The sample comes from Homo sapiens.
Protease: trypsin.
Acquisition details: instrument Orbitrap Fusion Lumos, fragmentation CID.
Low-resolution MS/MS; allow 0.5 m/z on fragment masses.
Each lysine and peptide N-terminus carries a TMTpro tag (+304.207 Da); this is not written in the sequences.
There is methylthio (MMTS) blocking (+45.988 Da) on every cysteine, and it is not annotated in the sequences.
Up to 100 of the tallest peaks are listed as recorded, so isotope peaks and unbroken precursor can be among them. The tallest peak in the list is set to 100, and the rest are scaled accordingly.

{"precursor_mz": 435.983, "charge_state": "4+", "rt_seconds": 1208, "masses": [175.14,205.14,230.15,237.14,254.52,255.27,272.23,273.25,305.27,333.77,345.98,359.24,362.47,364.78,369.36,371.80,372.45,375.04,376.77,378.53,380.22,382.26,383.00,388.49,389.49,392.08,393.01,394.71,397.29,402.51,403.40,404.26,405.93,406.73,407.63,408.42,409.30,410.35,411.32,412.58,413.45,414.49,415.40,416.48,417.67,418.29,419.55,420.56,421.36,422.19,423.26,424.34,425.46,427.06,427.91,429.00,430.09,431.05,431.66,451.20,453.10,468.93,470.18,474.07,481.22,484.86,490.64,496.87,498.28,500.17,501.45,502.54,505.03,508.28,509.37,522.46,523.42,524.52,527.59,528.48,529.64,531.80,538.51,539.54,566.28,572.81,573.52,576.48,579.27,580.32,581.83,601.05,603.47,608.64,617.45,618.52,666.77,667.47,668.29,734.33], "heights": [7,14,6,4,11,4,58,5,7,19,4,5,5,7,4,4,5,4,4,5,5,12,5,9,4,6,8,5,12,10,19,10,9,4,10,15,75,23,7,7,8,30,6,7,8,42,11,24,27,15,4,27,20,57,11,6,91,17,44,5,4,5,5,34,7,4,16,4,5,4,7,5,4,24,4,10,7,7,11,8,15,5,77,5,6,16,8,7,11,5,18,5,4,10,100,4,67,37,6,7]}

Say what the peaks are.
[(175.14, "y1"), (272.23, "y2"), (409.30, "y3"), (508.28, "y4"), (579.27, "y5"), (333.77, "y6^2"), (474.07, "b5^2"), (538.51, "b6^2"), (581.83, "b7^2"), (617.45, "b8^2"), (666.77, "b9^2"), (431.66, "p-H2O^4"), (410.35, "y3+i"), (509.37, "y4+i"), (580.32, "y5+i")]

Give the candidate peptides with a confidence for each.
NRNEQESAVHPR - high, 99%

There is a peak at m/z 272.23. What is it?
m/z 272.23 is due to y2, that is, the last 2 residues (PR), charge 1+.

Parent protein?
Drebrin-like protein (DBNL, Q9UJU6), residues 247 to 258.

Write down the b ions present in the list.
b5, b6, b7, b8 and b9.